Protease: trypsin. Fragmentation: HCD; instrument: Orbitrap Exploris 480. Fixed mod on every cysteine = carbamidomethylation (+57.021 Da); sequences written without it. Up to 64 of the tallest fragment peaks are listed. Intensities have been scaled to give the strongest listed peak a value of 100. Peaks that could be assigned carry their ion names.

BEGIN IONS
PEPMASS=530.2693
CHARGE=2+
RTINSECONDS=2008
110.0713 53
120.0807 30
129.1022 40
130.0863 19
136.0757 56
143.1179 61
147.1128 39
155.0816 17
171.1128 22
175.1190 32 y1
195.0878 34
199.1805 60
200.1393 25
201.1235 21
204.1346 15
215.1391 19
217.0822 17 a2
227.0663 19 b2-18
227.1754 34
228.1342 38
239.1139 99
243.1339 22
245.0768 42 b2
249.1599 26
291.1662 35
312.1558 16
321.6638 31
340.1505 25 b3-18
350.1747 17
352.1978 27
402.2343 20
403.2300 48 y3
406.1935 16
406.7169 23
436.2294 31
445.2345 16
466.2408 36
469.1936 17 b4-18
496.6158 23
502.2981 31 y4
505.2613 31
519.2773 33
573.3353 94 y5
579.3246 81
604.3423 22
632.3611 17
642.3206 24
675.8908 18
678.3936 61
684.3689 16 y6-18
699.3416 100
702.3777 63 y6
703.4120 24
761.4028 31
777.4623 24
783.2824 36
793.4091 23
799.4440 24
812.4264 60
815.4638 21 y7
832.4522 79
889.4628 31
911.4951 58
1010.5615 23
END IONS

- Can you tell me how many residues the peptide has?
  Its length is 9 residues.

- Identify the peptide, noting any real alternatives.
  - EDLEAVVER, probability 0.99

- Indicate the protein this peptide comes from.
  Tumor necrosis factor alpha-induced protein 2 (TNFAIP2, Q03169), residues 226 to 234.

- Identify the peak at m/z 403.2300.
  The ion observed at m/z 403.2300 is y3. It represents the last 3 residues (VER), charge 1+.

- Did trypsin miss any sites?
  Missed cleavages: none.